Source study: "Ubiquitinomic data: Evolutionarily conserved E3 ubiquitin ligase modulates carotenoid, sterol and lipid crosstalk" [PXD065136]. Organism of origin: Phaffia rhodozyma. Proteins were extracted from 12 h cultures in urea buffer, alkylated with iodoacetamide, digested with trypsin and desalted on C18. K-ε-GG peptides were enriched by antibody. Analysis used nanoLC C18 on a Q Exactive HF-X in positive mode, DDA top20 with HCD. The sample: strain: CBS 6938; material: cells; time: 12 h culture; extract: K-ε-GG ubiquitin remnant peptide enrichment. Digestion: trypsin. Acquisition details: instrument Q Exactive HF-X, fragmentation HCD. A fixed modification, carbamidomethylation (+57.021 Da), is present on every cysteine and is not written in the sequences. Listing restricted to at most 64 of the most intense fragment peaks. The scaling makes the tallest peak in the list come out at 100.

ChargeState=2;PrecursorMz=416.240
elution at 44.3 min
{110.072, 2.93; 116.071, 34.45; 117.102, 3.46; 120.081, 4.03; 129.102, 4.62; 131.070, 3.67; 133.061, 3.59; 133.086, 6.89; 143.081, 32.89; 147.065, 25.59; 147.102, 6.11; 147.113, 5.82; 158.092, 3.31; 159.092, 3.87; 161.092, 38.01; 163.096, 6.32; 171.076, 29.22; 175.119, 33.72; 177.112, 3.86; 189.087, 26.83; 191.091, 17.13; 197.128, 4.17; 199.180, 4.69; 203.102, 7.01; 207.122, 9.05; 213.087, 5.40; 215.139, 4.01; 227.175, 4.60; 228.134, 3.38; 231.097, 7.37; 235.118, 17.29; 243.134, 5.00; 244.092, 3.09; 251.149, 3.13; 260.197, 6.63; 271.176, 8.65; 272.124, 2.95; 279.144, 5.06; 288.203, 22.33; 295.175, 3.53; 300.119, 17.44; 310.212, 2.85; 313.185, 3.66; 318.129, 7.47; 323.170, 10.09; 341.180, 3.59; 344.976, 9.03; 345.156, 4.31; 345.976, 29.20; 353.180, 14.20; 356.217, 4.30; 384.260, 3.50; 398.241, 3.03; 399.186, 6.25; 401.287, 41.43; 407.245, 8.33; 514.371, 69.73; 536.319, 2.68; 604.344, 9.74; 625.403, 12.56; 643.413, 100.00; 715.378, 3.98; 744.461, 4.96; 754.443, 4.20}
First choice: VQTGWLK (fairly high)
Modifications: none
Chemical formula: C39H62N10O10
Monoisotopic mass: 830.4650 Da
Matched intensity: 5%
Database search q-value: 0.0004
Protein: Methylenetetrahydrofolate dehydrogenase (Nad ) (A0A0F7SYS6)
Assignments: 604.344 = y5, 260.197 = y2, 147.113 = y1, 129.102 = y1-H2O, 715.378 = y6-NH3, 159.092 = Imm-W, 228.134 = b2